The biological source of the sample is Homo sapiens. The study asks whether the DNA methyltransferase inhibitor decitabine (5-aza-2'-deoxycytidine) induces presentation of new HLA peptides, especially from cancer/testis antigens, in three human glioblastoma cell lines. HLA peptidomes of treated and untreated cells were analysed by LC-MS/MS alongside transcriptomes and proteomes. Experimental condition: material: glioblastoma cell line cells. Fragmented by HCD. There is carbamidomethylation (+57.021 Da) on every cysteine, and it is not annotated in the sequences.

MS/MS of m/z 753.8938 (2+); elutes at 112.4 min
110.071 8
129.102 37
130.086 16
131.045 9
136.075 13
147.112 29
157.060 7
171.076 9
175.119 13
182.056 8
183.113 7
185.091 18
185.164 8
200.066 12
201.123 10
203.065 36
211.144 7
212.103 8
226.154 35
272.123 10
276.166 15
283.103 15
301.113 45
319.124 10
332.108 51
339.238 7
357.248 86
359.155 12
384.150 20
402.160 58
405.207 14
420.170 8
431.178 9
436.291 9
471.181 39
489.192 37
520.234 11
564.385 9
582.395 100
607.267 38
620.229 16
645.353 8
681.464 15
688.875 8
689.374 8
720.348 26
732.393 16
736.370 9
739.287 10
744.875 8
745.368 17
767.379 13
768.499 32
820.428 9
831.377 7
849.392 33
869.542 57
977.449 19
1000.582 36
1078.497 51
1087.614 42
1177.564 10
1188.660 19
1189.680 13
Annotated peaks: 147.112 (y1 +K), 357.248 (y3 +PL), 582.395 (y5 +PK), 681.464 (y6 +V), 768.499 (y7 +S), 869.542 (y8 +T), 1000.582 (y9 +M), 1087.614 (y10 +S), 1188.660 (y11 +T), 645.353 (y12(2+) +T), 688.875 (y13(2+) +S), 131.045 (b1 +(carb)-S), 319.124 (b3 +ST), 420.170 (b4 +T), 739.287 (b7 +SMT), 129.102 (y1-H2O), 130.086 (y1-NH3), 339.238 (y3-H2O), 200.066 (b2-H2O), 301.113 (b3-H2O), 402.160 (b4-H2O), 489.192 (b5-H2O), 620.229 (b6-H2O), 211.144 (internal-PL), 226.154 (internal-PK), 436.291 (internal-PKPL), 689.374 (y13(2+) isotope)
Candidates:
1) (carb)-SSTTSMTSVPKPLK 99%
Formula: C63H111N17O23S; Precursor mass error: -1.9 ppm; Share of listed intensity explained: 55%; Bonds covered: 11 of 13; Source protein: 26S proteasome non-ATPase regulatory subunit 2 (PSMD2, Q13200); Organism: Homo sapiens; Residues the ladder does not order: P10-K11, P12-L13